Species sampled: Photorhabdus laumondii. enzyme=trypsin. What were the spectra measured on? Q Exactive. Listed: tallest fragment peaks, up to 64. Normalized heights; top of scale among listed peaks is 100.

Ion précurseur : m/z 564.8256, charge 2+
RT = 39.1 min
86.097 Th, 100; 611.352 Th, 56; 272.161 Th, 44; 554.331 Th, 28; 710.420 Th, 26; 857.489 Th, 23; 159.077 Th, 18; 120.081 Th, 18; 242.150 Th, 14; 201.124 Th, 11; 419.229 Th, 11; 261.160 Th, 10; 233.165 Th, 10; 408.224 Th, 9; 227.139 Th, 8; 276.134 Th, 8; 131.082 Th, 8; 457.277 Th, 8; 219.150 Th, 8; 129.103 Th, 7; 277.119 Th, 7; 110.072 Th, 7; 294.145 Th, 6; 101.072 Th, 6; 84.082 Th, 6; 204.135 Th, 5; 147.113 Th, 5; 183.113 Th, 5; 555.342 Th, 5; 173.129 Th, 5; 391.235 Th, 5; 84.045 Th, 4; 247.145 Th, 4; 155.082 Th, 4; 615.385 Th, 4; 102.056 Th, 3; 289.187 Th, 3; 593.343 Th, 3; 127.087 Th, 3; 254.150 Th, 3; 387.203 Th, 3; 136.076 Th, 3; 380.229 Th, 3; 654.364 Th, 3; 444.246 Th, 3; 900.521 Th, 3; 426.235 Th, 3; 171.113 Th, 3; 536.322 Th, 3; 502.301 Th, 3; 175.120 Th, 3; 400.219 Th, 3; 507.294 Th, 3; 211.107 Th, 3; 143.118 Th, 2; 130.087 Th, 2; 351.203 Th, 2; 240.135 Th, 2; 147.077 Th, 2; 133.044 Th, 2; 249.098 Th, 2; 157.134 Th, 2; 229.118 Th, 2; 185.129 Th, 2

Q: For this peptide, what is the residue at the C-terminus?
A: K, lysine.

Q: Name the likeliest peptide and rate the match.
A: {"SAIFVGPPGVGK": "99%"}

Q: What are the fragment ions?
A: 84.082: K-17 immonium | 86.097: L/I immonium | 120.081: F immonium | 127.087: internal GP-28 | 129.103: y1-18 | 130.087: y1-17 | 131.082: a2 | 147.113: y1 | 155.082: internal GP | 157.134: internal AI-28 | 159.077: b2 | 185.129: internal AI | 204.135: y2 | 219.150: internal FV-28 | 233.165: internal IF-28 | 247.145: internal FV | 254.150: b3-18 | 261.160: internal IF | 272.161: b3 | 351.203: internal VGPP | 391.235: a4 | 408.224: internal PPGVG | 419.229: b4 | 457.277: y5 | 554.331: y6 | 555.342: y6 13C | 611.352: y7 | 654.364: b7-18 | 710.420: y8 | 857.489: y9

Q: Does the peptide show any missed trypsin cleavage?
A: Zero.

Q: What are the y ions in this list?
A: y1, y2, y5, y6, y7, y8 and y9.

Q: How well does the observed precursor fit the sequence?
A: Taking 564.8242 as the calculated m/z, the error equals +2.4 ppm.